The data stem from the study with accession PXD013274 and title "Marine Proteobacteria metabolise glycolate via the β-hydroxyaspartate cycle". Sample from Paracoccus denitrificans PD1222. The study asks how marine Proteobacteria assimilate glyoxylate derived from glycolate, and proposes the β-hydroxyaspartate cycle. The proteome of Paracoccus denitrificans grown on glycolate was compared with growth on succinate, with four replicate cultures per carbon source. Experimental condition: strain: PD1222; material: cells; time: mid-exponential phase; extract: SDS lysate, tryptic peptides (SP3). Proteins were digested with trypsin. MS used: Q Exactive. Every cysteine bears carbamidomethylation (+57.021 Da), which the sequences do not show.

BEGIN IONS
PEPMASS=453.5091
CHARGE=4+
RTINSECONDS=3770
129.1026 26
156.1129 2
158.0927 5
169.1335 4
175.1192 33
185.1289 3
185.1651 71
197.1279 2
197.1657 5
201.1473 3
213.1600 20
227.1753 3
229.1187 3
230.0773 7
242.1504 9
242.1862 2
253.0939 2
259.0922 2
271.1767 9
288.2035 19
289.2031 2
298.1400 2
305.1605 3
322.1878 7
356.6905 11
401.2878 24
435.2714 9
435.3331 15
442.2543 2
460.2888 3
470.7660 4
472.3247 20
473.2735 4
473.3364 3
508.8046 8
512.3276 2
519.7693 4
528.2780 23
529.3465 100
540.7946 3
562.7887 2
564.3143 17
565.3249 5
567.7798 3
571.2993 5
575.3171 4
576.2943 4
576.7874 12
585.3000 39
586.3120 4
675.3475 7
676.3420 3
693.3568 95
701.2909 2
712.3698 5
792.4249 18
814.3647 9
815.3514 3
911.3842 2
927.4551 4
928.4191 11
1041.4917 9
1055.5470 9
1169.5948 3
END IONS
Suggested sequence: KLLDRGEAGDNIGALLR (0.99)
Modified residues: none
Monoisotopic mass: 1810.0061 Da
Cleavages seen: 10 of 16
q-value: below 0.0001
Source protein: Elongation factor Tu (tuf1, A1B002)
Species: Paracoccus denitrificans
Neutral mass: 1810.007 Da
Residues the ladder does not order: K1-L2, L3-A8
Labelled peaks: y1-NH3 at 158.09, b3-H2O++ at 169.13, y1 at 175.12, internal AL at 185.13, y3++ at 201.15, internal LL at 227.18, internal LD at 229.12, internal DN at 230.08, internal IGA at 242.15, b2 at 242.19, y2-NH3 at 271.18, y2 at 288.20, y3 at 401.29, b8++ at 442.25, b9++ at 470.77, y4 at 472.32, b10-NH3++ at 519.77, b10++ at 528.28, y5 at 529.35, b11-H2O++ at 576.29, b11-NH3++ at 576.79, b11++ at 585.30, b10 at 1055.55, b11 at 1169.59